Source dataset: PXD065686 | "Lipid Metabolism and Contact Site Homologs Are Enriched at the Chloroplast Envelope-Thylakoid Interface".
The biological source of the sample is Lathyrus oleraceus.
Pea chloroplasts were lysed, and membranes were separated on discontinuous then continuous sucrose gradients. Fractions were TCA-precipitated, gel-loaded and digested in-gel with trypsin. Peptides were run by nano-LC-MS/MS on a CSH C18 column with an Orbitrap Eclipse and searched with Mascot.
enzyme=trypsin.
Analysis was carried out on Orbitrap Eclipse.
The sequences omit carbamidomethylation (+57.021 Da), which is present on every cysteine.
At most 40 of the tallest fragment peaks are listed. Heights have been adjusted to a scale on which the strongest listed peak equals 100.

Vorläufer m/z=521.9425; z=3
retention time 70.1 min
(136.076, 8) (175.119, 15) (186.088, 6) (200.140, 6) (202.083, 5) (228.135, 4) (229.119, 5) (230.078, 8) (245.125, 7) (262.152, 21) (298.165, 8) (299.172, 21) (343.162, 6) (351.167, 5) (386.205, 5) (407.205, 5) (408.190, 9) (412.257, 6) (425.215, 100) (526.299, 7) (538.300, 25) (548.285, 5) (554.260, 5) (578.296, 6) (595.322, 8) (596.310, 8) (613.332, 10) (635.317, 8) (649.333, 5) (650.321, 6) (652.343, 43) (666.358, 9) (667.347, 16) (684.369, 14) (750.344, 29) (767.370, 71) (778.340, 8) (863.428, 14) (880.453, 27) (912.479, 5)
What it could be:
* IGQLNSAIDNIYSR (99%)
Modifications: none | Mass error: +0.3 ppm | Explained intensity: 92% | Protein: Uncharacterized protein (KIW84_024496, A0A9D5B7S8) | Taxon: Pisum sativum | Order not fixed by the main ion series: I1-Q3
Labelled peaks: y1 = 175.119, y2 = 262.152, y3 = 425.215, y4 = 538.300, y5 = 652.343, y6 = 767.370, y7 = 880.453, b3 = 299.172, b4 = 412.257, b5 = 526.299, b6 = 613.332, b7 = 684.369, b9 = 912.479, y2-NH3 = 245.125, y3-H2O = 407.205, y3-NH3 = 408.190, y5-NH3 = 635.317, y6-NH3 = 750.344, y7-NH3 = 863.428, b6-H2O = 595.322, b6-NH3 = 596.310, b7-H2O = 666.358, b7-NH3 = 667.347, GQ internal = 186.088, LN-CO internal = 200.140, NS internal = 202.083, LN internal = 228.135, ID internal = 229.119, DN internal = 230.078, IDN internal = 343.162, LNSA internal = 386.205, immonium Y = 136.076